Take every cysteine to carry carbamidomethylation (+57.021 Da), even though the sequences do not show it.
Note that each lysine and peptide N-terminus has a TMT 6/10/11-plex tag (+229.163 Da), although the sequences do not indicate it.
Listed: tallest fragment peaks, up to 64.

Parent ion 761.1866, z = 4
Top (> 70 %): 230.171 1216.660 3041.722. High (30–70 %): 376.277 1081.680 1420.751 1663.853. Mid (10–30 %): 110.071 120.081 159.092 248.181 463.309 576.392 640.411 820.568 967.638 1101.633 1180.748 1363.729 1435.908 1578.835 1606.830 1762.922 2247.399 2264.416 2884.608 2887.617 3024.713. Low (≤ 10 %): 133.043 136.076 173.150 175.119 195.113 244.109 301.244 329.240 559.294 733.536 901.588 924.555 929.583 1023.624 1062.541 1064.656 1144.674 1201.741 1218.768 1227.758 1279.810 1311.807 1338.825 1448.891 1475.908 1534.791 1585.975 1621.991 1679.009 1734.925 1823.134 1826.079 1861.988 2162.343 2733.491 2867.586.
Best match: VKNEGDDFGWGVVVNFSKK
Probability correct: 0.99
Other possibilities: none
Modified residues: only the fixed ones | Formula: C129[13C]16H225N29[15N]4O37 | Mass error: +0.5 ppm | Share of listed intensity explained: 72% | Backbone bonds with an ion: 15 of 18 | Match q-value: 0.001
Peaks accounted for: F immonium (120.081); W immonium (159.092); intact tag (230.171); GW internal (244.109); a1 (301.244); b1 (329.240); y1 (376.277); y7++ (640.411); y2 (733.536); y3 (820.568); a4 (901.588); b4 (929.583); y4 (967.638); y5-NH3 (1064.656); y5 (1081.680); b6 (1101.633); y6 (1180.748); b7 (1216.660); y7 (1279.810); b8 (1363.729); b9 (1420.751); y9 (1435.908); a10 (1578.835); b10 (1606.830); y10 (1621.991); b11 (1663.853); y11 (1679.009); a12 (1734.925); b12 (1762.922); y12 (1826.079); b13 (1861.988); parent (3041.722)

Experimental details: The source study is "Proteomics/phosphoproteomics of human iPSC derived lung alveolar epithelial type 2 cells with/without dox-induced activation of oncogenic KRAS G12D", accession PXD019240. The origin of the sample is Homo sapiens. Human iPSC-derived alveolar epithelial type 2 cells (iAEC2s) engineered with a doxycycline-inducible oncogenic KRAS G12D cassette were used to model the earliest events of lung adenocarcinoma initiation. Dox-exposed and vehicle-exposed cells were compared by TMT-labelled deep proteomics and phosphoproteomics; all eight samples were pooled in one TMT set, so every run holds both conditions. Recorded for this sample: strain: iPSC line with NKX2-1 GFP and SFTPC tdTomato reporters; material: iPSC-derived alveolar epithelial type 2 cells; genotype: doxycycline-inducible KRAS G12D in AAVS1; extract: whole proteome; tmt mix: doxycycline vs vehicle. The proteins underwent trypsin digestion. Source instrument: Q Exactive HF-X. The software merged each recognised isotope cluster into one peak at charge 1.